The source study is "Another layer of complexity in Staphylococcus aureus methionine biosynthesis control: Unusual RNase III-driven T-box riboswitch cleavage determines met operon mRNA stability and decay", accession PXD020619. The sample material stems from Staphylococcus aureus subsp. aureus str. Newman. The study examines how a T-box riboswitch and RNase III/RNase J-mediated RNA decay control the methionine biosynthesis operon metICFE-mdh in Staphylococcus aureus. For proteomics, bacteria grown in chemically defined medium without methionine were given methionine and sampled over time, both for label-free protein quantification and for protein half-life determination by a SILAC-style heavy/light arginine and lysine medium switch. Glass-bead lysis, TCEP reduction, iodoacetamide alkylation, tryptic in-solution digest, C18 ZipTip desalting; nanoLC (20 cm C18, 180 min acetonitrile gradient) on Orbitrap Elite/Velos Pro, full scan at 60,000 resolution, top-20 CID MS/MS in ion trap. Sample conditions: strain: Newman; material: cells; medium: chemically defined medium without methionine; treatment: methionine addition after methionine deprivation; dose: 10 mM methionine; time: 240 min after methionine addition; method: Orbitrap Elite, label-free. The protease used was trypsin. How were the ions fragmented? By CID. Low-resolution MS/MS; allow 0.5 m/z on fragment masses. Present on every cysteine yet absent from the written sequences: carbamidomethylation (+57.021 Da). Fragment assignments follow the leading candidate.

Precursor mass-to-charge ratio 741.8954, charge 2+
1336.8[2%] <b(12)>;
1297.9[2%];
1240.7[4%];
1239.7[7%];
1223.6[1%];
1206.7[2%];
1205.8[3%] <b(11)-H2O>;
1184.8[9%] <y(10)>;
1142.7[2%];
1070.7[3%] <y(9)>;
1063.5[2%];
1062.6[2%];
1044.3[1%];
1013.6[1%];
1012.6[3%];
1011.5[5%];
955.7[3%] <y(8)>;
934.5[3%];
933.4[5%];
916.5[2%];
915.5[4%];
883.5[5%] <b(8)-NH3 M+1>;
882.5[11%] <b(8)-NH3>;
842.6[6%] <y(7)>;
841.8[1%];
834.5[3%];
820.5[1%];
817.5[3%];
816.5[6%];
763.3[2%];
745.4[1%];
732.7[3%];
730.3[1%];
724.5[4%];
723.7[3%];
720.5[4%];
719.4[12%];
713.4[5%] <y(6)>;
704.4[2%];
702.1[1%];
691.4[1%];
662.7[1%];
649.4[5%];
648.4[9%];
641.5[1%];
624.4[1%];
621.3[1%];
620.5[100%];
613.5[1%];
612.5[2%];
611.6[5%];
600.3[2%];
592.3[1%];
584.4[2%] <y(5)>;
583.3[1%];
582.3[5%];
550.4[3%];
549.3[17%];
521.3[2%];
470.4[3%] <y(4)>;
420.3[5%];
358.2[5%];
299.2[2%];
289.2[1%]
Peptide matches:
1) NAINDLEENPLIK 99%
Mods: none; Formula: C64H107N17O23; Share of listed intensity explained: 16%; Backbone bonds with an ion: 8 of 12; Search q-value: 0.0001; Source protein: Cell division protein DivIB (ftsQ, A0A0H3KCB3)